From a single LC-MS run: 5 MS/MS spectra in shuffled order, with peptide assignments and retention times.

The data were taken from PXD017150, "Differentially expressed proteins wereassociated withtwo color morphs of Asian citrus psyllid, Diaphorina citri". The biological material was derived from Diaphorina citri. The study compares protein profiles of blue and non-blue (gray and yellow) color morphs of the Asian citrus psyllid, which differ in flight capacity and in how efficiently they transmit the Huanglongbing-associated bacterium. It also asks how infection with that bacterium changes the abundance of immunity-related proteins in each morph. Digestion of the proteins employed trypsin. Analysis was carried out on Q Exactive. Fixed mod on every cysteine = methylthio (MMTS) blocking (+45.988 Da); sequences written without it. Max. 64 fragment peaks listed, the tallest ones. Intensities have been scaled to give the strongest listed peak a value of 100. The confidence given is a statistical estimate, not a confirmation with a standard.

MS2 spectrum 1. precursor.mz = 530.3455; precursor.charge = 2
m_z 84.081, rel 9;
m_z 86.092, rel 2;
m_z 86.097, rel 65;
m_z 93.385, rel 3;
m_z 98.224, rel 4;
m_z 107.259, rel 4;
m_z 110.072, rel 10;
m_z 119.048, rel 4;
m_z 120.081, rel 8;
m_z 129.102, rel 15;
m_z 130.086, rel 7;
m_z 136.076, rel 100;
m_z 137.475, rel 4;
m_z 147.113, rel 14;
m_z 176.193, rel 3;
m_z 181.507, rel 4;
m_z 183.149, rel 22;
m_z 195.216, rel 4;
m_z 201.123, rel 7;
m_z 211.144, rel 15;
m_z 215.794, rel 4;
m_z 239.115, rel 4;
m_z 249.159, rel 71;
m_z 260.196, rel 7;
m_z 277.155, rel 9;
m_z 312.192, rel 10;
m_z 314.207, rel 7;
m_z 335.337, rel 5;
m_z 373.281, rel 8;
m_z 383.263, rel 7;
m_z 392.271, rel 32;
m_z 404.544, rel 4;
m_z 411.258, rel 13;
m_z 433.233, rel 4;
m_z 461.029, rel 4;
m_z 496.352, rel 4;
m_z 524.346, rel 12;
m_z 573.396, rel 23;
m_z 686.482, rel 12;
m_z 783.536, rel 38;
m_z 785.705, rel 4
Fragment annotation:
ion	m/z
imm Y	136.076
a2	249.159
imm L/I	86.097
y7	783.536
y7^2	392.271
y5	573.396
int(LP-CO)	183.149
y1-H2O	129.102
int(LP)	211.144
y1	147.113
int(PLTV)	411.258
y6	686.482
int(PLTVL)	524.346
int(PLT)	312.192
b2	277.155
imm K-NH3	84.081
y3	373.281
y2	260.196
y1-NH3	130.086
y7-H2O^2	383.263
int(TV)	201.123
int(LTV)	314.207
Possible identities:
1. YLPLTVLLK - 99%
RT: 64.0 min

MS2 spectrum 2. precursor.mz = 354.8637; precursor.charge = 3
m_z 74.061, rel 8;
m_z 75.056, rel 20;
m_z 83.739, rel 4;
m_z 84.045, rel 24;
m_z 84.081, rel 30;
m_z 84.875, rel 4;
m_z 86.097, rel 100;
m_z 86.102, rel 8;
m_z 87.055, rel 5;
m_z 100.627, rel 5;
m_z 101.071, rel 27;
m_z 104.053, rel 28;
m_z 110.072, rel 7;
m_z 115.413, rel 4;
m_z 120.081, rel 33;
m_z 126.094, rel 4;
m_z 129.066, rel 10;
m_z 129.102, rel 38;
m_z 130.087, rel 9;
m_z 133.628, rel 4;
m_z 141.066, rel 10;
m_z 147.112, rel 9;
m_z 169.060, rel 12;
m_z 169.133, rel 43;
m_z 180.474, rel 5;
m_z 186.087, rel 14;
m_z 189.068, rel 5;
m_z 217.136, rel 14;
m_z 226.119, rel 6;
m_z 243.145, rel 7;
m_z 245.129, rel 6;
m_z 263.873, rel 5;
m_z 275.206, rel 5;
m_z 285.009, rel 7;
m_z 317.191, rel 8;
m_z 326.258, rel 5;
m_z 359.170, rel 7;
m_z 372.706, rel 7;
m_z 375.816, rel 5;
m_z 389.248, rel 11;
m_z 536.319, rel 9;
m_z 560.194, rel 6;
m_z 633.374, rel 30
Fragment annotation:
ion	m/z
imm L/I	86.097
y1-H2O	129.102
imm F	120.081
imm K-NH3	84.081
y5	633.374
imm M	104.053
imm Q	101.071
imm Q-NH3	84.045
a2	217.136
int(GQ)	186.087
y3	389.248
y4	536.319
y1-NH3	130.087
y1	147.112
y1^2	74.061
y5^2	317.191
int(PFN)	359.170
int(NK)	243.145
y6-NH3^2	372.706
b2	245.129
int(QP)	226.119
imm N	87.055
y2	275.206
int(MG)	189.068
Possible identities:
1. LMGQPFNKK - 99%
RT: 16.0 min

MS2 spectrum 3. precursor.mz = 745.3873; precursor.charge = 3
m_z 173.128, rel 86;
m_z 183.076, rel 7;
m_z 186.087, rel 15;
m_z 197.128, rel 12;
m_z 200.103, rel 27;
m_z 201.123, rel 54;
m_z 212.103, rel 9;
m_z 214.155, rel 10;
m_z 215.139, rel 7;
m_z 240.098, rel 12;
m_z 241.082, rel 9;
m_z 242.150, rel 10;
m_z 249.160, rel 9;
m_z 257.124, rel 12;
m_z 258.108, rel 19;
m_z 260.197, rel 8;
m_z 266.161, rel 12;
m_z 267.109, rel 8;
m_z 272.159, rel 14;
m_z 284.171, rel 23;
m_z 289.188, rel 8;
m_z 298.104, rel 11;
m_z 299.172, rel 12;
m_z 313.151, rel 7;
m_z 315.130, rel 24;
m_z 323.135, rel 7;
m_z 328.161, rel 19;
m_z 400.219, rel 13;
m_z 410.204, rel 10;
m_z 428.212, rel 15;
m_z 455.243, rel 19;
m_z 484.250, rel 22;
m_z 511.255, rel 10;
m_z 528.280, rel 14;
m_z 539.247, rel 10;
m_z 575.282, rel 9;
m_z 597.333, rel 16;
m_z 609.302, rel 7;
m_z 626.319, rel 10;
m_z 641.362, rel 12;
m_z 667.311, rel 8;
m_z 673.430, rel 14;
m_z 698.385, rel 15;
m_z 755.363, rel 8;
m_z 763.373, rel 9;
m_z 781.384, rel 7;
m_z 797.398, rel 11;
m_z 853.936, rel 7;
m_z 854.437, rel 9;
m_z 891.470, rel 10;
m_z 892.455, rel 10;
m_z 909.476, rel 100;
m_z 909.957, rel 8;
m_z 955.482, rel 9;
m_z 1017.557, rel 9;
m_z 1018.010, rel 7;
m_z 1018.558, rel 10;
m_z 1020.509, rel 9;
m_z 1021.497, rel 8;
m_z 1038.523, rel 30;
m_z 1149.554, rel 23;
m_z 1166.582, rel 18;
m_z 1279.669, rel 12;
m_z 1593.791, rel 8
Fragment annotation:
ion	m/z
y8	909.476
a2	173.128
b2	201.123
y9	1038.523
int(AQ)	200.103
int(GQE)	315.130
y10-NH3	1149.554
y2	284.171
y4	484.250
int(QE)	258.108
y8^2	455.243
int(AQQ)	328.161
y10	1166.582
y5	597.333
int(GQ)	186.087
int(IGQE)	428.212
b7	698.385
b3	272.159
b5	528.280
b4	400.219
b6	641.362
y11	1279.669
int(QE-H2O)	240.098
y5^2	299.172
y2-H2O	266.161
int(TL-H2O)	197.128
int(QQ)	257.124
y14^2	797.398
b5-NH3	511.255
y8-NH3	892.455
y8-H2O	891.470
int(QI-CO)	214.155
int(QI)	242.150
int(PNTLAE)	626.319
int(PN)	212.103
y9-H2O	1020.509
b9	955.482
y15^2 isotope	854.437
y10-NH3^2	575.282
y9-NH3	1021.497
y14	1593.791
int(EH)	267.109
int(PNT)	313.151
y15^2	853.936
int(TL)	215.139
Possible identities:
1. SLAQQIGQEIQEPNTLAEHK - 99%
RT: 48.5 min

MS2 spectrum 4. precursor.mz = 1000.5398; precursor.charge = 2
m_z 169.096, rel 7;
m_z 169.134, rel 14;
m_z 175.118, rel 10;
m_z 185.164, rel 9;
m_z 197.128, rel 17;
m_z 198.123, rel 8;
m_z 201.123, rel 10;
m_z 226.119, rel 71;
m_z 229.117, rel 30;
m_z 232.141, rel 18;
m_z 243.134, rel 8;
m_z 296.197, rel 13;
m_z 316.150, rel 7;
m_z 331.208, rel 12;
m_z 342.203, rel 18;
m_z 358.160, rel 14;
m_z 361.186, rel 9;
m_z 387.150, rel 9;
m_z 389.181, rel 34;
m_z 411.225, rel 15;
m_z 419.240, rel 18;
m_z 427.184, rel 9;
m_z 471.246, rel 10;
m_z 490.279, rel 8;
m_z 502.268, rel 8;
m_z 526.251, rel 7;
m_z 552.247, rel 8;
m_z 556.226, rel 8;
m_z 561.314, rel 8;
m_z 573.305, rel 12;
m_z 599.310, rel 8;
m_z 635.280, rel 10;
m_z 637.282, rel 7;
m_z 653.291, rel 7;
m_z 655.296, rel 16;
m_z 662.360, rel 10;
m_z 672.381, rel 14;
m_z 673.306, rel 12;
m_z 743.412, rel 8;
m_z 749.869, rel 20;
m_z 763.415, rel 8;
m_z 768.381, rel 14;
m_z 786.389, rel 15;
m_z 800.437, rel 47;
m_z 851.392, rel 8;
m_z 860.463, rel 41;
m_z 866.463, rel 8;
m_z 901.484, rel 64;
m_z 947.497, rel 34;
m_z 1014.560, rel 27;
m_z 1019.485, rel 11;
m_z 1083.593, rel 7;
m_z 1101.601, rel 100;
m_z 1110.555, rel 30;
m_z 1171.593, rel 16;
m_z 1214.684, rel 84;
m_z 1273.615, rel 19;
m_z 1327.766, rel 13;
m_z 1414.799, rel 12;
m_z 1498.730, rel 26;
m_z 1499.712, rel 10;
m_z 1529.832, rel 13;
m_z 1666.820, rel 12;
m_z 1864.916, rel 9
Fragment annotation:
ion	m/z
y11	1101.601
y12	1214.684
y9	901.484
y8	800.437
b2	229.117
y10	1014.560
y2	232.141
b3	342.203
b6-H2O	655.296
b7	786.389
int(IED)	358.160
y6	672.381
b7-H2O	768.381
y15	1529.832
y13	1327.766
y14	1414.799
y3	331.208
b6	673.306
a2	201.123
y1	175.118
b4	471.246
int(EI)	243.134
y7	743.412
y11-H2O	1083.593
int(DSI)	316.150
Possible identities:
1. VEIEDSIISLTGANNIVGR - 99%
RT: 68.9 min

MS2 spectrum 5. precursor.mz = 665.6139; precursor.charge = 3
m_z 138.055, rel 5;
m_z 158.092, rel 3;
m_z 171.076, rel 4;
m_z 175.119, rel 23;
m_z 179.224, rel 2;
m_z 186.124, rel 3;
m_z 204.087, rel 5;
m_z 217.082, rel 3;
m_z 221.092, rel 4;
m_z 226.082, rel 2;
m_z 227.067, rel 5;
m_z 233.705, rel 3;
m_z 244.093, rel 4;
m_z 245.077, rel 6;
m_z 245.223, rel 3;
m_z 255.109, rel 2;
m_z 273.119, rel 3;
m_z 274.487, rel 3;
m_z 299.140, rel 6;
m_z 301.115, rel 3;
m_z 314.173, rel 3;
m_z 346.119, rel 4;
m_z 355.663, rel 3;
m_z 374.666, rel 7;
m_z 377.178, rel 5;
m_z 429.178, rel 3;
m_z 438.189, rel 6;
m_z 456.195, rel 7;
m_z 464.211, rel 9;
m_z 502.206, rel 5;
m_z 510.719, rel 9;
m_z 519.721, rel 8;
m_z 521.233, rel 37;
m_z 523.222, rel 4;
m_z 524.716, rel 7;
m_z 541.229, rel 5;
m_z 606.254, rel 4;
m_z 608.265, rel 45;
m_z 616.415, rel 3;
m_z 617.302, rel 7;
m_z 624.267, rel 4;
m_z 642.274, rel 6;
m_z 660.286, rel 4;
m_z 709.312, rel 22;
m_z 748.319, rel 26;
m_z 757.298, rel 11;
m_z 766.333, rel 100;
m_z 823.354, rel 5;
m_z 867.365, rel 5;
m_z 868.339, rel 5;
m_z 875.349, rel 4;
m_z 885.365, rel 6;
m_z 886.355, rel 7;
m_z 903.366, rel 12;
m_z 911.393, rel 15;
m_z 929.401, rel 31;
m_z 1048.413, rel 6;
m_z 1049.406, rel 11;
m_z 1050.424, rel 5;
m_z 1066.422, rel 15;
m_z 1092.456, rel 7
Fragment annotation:
ion	m/z
y8	766.333
y6	608.265
y5	521.233
y9	929.401
y8-H2O	748.319
y1	175.119
y7	709.312
y9-H2O	911.393
b8	903.366
b7-NH3	757.298
b9-NH3	1049.406
y4	464.211
y8-H2O^2	374.666
b9-H2O^2	524.716
y9-H2O^2	456.195
y10	1092.456
int(DE)	245.077
b6-NH3	642.274
b9-H2O	1048.413
b8-H2O	885.365
y16-H2O^2	867.365
y3	377.178
b5-NH3	541.229
b2-NH3	227.067
int(YG)	221.092
b2	244.093
b10-H2O^2	606.254
b3	301.115
a3	273.119
y1-NH3	158.092
int(GK)	186.124
int(TD)	217.082
b2-H2O	226.082
Possible identities:
1. QDGKETDEYYGTSGSSDR - 99%
RT: 14.4 min